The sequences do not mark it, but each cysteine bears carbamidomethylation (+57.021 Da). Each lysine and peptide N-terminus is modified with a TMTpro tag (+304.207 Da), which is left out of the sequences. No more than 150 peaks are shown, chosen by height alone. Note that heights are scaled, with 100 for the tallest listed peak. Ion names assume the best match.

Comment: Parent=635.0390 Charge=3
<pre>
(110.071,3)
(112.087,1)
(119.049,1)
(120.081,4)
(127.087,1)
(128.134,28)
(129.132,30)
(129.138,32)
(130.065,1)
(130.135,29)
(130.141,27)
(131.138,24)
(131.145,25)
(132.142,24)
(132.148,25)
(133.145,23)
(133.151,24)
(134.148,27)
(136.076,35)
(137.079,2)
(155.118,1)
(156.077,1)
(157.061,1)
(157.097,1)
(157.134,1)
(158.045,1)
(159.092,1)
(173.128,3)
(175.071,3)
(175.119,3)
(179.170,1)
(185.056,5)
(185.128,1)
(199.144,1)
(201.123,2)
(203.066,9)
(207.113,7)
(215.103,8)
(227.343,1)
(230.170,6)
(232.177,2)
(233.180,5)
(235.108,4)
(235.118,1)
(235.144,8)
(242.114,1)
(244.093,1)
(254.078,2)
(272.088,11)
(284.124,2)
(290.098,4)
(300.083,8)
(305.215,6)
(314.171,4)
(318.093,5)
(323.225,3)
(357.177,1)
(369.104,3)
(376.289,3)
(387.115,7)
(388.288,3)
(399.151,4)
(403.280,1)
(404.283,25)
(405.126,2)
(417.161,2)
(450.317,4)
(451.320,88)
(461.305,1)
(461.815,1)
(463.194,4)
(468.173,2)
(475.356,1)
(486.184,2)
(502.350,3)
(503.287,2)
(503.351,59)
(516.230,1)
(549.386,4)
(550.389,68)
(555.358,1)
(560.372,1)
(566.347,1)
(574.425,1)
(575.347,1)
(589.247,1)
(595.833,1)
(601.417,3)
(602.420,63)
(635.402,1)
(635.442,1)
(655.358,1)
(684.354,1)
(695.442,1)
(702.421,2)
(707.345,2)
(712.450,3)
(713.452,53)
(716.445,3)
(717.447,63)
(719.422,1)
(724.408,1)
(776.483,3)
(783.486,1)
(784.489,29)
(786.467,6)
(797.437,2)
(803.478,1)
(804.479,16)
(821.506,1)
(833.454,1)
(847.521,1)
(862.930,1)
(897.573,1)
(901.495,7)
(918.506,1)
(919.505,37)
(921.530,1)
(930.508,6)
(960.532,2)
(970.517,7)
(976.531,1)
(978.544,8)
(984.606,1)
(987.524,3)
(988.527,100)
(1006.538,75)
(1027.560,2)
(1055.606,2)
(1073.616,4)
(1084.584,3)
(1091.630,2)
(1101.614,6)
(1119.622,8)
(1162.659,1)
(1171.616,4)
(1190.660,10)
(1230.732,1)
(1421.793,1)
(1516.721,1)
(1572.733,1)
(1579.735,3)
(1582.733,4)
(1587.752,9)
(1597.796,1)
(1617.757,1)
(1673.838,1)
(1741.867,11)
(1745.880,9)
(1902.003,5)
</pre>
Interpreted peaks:
451.32 y1 +K
550.39 y2 +V
713.45 y3 +Y
784.49 y4 +A
897.57 y5 +L
984.61 y6 +S
404.28 b1 +V
503.35 b2 +V
602.42 b3 +V
717.45 b4 +D
804.48 b5 +S
919.51 b6 +D
1006.54 b7 +S
1119.62 b8 +L
1190.66 b9 +A
695.44 y3-H2O
786.47 b5-H2O
901.50 b6-H2O
988.53 b7-H2O
1101.61 b8-H2O
376.29 a1
475.36 a2
574.43 a3
776.48 a5
978.54 a7
1091.63 a8
1162.66 a9
157.13 internal LA-CO
173.13 internal SL-CO
175.07 internal DS-CO
185.06 internal DS-H2O
185.13 internal LA
199.14 internal VV
201.12 internal SL
203.07 internal DS
207.11 internal AY-CO
215.10 internal VD
235.11 internal AY
272.09 internal SDS-H2O
290.10 internal SDS
300.08 internal DSD-H2O
314.17 internal VVD
318.09 internal DSD
405.13 internal DSDS
417.16 internal VDSD
136.08 imm Y
305.22 tag ion
128.13 reporter
129.13 reporter
129.14 reporter
130.14 reporter
130.14 reporter
131.14 reporter
131.15 reporter
132.14 reporter
132.15 reporter
133.15 reporter
133.15 reporter
134.15 reporter
137.08 imm Y isotope
Match: VVVDSDSLAYVK, 99%
Mods: only the fixed ones | Formula: C74[13C]14H145N15[15N]4O26 | Calculated monoisotopic mass: 1902.0959 Da | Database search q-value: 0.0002 | Source protein: Iron-sulfur cluster assembly 2 homolog, mitochondrial (Isca2, A6JDY3) | Position in protein: 106-117 | Protein's organism: Rattus norvegicus | Stretches of unproven order: none

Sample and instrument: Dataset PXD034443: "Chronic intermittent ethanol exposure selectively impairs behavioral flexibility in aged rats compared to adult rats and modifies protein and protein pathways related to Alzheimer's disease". Sample from Rattus norvegicus. Recorded for this sample: material: hippocampus; time: aged (70 weeks old at start); tmt mix: ethanol gavage and water gavage rats; fraction: 4. Digestion of the proteins employed trypsin. Acquisition instrument: Q Exactive HF.